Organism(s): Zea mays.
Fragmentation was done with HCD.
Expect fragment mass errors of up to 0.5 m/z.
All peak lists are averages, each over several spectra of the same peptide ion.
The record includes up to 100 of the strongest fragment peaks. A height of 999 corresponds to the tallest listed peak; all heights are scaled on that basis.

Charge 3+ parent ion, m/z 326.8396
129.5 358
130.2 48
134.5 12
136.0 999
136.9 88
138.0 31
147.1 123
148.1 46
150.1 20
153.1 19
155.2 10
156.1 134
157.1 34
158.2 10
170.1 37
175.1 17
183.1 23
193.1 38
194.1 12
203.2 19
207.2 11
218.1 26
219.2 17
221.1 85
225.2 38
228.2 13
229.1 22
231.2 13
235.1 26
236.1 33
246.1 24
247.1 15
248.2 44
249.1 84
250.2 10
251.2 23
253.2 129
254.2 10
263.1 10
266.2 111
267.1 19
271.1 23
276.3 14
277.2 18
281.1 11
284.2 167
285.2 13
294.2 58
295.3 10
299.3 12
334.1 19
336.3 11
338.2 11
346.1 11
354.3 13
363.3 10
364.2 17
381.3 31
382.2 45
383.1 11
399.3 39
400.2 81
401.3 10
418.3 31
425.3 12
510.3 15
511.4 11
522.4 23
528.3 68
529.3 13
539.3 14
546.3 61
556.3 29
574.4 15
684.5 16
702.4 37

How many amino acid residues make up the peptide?
It has 8 residues.

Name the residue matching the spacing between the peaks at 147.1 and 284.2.
The gap comes to 137.1. The residue that fits is histidine (H), residue mass 137.1.

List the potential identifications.
1. IYGVFDHK - 99%

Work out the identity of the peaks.
147.1: y1; 284.2: y2; 399.3: y3; 546.3: y4; 702.4: y6; 266.2: y2-H2O; 381.3: y3-H2O; 382.2: y3-NH3; 528.3: y4-H2O; 249.1: a2; 136.0: Y immonium; 383.1: y3-NH3+i; 529.3: y4-H2O+i

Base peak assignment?
The signal at m/z 136.0 corresponds to Y immonium, namely the immonium ion of tyrosine.